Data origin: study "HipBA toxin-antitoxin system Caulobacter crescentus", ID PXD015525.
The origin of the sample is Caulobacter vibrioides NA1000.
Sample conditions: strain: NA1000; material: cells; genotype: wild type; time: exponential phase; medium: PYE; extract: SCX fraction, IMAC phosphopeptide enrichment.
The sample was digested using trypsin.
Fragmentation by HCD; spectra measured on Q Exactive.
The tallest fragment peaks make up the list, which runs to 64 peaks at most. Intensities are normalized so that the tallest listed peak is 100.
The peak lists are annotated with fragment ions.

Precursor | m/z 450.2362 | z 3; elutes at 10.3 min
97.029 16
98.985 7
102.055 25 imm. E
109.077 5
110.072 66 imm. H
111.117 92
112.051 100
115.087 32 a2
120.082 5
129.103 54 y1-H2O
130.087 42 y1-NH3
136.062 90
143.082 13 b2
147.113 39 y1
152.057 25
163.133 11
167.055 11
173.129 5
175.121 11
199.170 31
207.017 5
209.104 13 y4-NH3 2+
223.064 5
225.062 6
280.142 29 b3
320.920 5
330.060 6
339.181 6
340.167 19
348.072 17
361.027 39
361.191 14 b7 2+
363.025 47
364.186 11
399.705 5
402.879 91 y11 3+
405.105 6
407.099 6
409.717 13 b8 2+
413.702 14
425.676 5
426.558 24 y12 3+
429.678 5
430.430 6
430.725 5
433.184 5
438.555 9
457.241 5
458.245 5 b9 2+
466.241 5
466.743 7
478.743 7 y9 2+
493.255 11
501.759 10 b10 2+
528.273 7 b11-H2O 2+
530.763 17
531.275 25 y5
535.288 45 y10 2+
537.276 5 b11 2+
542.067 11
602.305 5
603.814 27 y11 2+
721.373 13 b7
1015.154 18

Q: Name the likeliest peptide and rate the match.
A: AAHLRDGPPSAEK (confidence 99%)